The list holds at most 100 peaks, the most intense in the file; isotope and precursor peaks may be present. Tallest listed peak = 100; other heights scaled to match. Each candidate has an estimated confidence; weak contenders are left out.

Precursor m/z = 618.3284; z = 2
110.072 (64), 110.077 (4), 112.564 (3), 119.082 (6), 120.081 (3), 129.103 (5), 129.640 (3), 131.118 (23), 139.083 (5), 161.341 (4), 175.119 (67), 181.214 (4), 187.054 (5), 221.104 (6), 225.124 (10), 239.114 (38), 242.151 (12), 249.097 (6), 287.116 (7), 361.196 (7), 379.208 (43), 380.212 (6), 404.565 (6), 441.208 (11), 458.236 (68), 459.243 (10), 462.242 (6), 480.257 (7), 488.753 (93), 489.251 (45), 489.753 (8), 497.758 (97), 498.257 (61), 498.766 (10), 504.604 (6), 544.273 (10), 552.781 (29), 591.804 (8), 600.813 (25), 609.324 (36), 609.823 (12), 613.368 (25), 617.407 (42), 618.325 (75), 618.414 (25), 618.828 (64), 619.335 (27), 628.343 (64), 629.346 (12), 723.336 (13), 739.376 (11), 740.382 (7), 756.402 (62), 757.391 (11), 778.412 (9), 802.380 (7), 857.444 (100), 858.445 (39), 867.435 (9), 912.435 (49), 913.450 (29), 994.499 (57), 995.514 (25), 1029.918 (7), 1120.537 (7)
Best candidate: LQHTQGLPADR
Probability: 0.99
Other possibilities: none found
Calculated mass: 1234.6418 Da
Mass error: +0.3 ppm
Share of listed intensity explained: 75%
Bond coverage: 6 of 10
Protein match: Thyroid receptor-interacting protein 6 (TRIP6, Q15654)
Position in protein: 75-85
Order not fixed by the main ion series: L1-Q2, G6-L7, P8-D10
Annotation: y(1) = 175.119, y(4) = 458.236, y(6) = 628.343, y(7) = 756.402, y(8) = 857.444, y(9) = 994.499, y(9)^2 = 497.758, b(2) = 242.151, b(3) = 379.208, b(4) = 480.257, b(7) = 778.412, y(4)-17 = 441.208, y(7)-17 = 739.376, y(9)-18^2 = 488.753, y(10)-18^2 = 552.781, b(2)-17 = 225.124, b(3)-18 = 361.196, b(4)-18 = 462.242, p-18^2 = 609.324, p^2 = 618.325, int HT-18 = 221.104, int HT = 239.114, H immonium = 110.072, b(3)+i = 380.212, y(4)+i = 459.243, y(9)-18^2+i = 489.251, y(9)-18^2+2i = 489.753, y(9)^2+i = 498.257, p-18^2+i = 609.823, p^2+i = 618.828, y(6)+i = 629.346, y(7)-17+i = 740.382, y(8)+i = 858.445

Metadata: Biological source: Homo sapiens. MS/MS fragmentation: HCD.